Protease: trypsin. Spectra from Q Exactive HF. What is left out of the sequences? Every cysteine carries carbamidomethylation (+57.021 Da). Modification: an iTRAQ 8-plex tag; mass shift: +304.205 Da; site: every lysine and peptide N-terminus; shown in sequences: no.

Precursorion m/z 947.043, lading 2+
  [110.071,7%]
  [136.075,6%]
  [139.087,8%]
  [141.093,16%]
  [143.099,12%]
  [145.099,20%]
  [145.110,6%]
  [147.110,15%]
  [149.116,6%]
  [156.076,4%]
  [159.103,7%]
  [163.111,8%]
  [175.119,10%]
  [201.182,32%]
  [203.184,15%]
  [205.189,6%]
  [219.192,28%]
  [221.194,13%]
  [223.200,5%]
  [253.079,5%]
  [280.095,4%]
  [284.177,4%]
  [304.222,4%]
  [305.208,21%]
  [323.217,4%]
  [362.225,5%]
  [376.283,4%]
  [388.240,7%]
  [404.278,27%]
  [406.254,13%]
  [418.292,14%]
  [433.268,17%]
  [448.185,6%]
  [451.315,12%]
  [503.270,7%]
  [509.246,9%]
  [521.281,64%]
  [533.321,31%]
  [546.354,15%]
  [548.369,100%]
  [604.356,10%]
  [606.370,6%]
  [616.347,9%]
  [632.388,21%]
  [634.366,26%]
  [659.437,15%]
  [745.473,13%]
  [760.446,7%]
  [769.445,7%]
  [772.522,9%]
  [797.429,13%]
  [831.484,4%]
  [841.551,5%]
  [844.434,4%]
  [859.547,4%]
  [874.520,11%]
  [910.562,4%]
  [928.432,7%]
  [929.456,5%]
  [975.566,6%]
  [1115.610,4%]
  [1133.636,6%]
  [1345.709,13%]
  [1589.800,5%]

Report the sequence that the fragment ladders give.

Neutral precursor mass: 1892.071 Da, from m/z 947.043 at charge 2+.

y ladder as read from the C-terminus, with water plus a proton (19.018) as the base:
y1 451.315: +432.297 = K(+304.21)
y2 548.369: +97.054 = P
y4 760.446: +212.077 = maybe D + P; order not shown
The whole peptide (MH+) lies 1132.63 above the last y ion, matching an unread stretch

b series, read from the N-terminus, starting from a proton (1.007):
b1 404.278: +403.271 = V with the terminal +304.21
b2 533.321: +129.043 = E
b3 632.388: +99.067 = V
b4 745.473: +113.085 = L/I
b5 874.520: +129.047 = E
b6 975.566: +101.046 = T
b8 1133.636: +158.070 = maybe A + S, or G + T; order not shown
b10 1345.709: +212.073 = maybe D + P; order not shown
Delta mass, final b ion to full peptide (MH+ minus water): 529.36 = maybe K(+304.21) + P; order not shown

Putting the steps together: VEVLET<gap 158.070><gap 212.073>PK. This is not a full sequence. Leu and Ile weigh the same, so both are written L.

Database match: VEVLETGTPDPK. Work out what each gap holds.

158.070 Da is GT, whose residues add up to 158.069.
212.073 Da is PD, whose residues add up to 212.080.
Whole peptide: calculated 1892.072 Da, measured 1892.071.

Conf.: 99%
Fragment annotation: 376.283 [a1], 404.278 [b1], 451.315 [y1], 533.321 [b2], 548.369 [y2], 632.388 [b3], 745.473 [b4], 760.446 [y4], 874.520 [b5], 975.566 [b6], 1115.610 [b8-H2O], 1133.636 [b8], 1345.709 [b10]